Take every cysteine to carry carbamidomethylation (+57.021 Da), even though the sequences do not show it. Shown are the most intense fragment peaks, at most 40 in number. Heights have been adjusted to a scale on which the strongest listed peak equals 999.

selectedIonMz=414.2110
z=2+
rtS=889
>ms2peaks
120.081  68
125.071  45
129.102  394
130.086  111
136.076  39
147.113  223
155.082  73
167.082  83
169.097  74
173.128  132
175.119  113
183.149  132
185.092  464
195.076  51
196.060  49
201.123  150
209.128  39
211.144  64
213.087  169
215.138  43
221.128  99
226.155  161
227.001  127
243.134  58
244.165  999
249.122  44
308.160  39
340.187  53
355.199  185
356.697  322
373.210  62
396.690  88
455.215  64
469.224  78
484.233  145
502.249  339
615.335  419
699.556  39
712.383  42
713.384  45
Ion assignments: y1 147.11 | y2 244.17 | y3 373.21 | y4 502.25 | y5 615.34 | y6 712.38 | y6++ 356.70 | b2 213.09 | b4 455.22 | y1-H2O 129.10 | y1-NH3 130.09 | y2-H2O 226.16 | y3-H2O 355.20 | b2-H2O 195.08 | b3-H2O 308.16 | a2 185.09 | internal-PL-CO 183.15 | internal-PL 211.14 | internal-LE-CO 215.14 | internal-LE 243.13 | internal-PLE 340.19
Matches:
- DPLEEPK	0.99
Modifications: none; Elemental formula: C36H58N8O14; Calculated monoisotopic mass: 826.4072 Da; Intensity explained: 74%; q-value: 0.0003; From protein: Ubiquitin carboxyl-terminal hydrolase 42 (USP42, Q9H9J4); Position in protein: 1185-1191; Neutral mass: 826.407 Da

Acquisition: Sample source (organism): Homo sapiens. The sample: treatment: bait: KAT6A-P300 fusion. Digestion enzyme: trypsin. Data were collected with HCD fragmentation on Orbitrap Exploris 480.